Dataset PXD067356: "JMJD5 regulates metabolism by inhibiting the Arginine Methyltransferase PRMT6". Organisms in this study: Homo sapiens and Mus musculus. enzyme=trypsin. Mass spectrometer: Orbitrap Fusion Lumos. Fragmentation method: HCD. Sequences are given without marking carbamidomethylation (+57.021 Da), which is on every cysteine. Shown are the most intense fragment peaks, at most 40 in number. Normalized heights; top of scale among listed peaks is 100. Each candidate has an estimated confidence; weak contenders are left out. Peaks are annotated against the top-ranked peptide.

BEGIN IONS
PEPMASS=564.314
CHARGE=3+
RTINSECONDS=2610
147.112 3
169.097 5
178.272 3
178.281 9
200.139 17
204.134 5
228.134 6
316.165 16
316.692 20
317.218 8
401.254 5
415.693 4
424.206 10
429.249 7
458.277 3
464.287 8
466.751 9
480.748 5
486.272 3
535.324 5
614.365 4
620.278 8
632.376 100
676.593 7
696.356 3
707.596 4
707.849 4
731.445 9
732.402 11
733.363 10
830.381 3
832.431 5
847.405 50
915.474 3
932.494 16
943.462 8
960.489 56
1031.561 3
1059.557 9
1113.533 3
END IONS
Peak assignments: 147.11 is y1 | 169.10 is int PA | 200.14 is a2 | 204.13 is y2 | 228.13 is b2 | 316.17 is int PAF | 316.69 is y6++ | 317.22 is y3 | 415.69 is b7-NH3++ | 424.21 is b7++ | 429.25 is int PAFL | 464.29 is y4 | 480.75 is b8++ | 486.27 is int PAFLG | 535.32 is y5 | 632.38 is y6 | 731.45 is y7 | 732.40 is y13++ | 733.36 is b6 | 830.38 is b7-NH3 | 847.41 is b7 | 932.49 is a8 | 943.46 is b8-NH3 | 960.49 is b8 | 1031.56 is a9 | 1059.56 is b9
Sequence: NIARDYNLVPAFLGK
Estimated confidence: near certain
Close rivals: n/a
Modified residues: none; Chemical formula: C78H123N21O21; Bond coverage: 10 of 14; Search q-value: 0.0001; Precursor neutral mass: 1689.920 Da; Order not fixed by the main ion series: N1-I2, A3-Y6